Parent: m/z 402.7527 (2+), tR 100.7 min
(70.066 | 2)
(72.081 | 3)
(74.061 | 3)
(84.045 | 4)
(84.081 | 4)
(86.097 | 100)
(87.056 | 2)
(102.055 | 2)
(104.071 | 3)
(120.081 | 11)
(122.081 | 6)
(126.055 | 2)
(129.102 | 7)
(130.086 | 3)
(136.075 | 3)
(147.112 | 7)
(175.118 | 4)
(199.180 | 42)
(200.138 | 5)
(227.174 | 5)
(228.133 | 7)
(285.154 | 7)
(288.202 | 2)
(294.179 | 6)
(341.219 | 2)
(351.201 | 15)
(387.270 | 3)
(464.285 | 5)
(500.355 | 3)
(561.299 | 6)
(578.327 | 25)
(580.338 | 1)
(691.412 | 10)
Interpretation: LINIGFK (confident)
Formula: C39H65N9O9
Theoretical neutral mass: 803.4905 Da
Precursor mass error: +0.4 ppm
Bond coverage: 6 of 6
Source protein: 2-isopropylmalate synthase 2, mitochondrial (LEU9, Q12166)
Protein positions: 90-96
Species: Saccharomyces cerevisiae
Measured neutral mass: 803.491 Da
Stretches of unproven order: none
Assigned peaks:
(70.066 | 2) [unassigned]
(72.081 | 3) [unassigned]
(74.061 | 3) [unassigned]
(84.045 | 4) [unassigned]
(84.081 | 4) [K-NH3 immonium]
(86.097 | 100) [L/I immonium]
(87.056 | 2) [N immonium]
(102.055 | 2) [unassigned]
(104.071 | 3) [unassigned]
(120.081 | 11) [F immonium]
(122.081 | 6) [unassigned]
(126.055 | 2) [unassigned]
(129.102 | 7) [y1-H2O]
(130.086 | 3) [y1-NH3]
(136.075 | 3) [unassigned]
(147.112 | 7) [y1]
(175.118 | 4) [unassigned]
(199.180 | 42) [a2]
(200.138 | 5) [int IN-CO]
(227.174 | 5) [b2]
(228.133 | 7) [int IN]
(285.154 | 7) [int NIG]
(288.202 | 2) [unassigned]
(294.179 | 6) [y2]
(341.219 | 2) [b3]
(351.201 | 15) [y3]
(387.270 | 3) [unassigned]
(464.285 | 5) [y4]
(500.355 | 3) [unassigned]
(561.299 | 6) [y5-NH3]
(578.327 | 25) [y5]
(580.338 | 1) [unassigned]
(691.412 | 10) [y6]

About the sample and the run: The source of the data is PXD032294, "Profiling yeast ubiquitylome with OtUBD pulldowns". Sample from Saccharomyces cerevisiae. Experimental condition: material: whole cell lysate, affinity pulldown eluate; medium: YPD; time: mid-exponential phase. Proteins were subjected to digestion with trypsin. MS used: Q Exactive.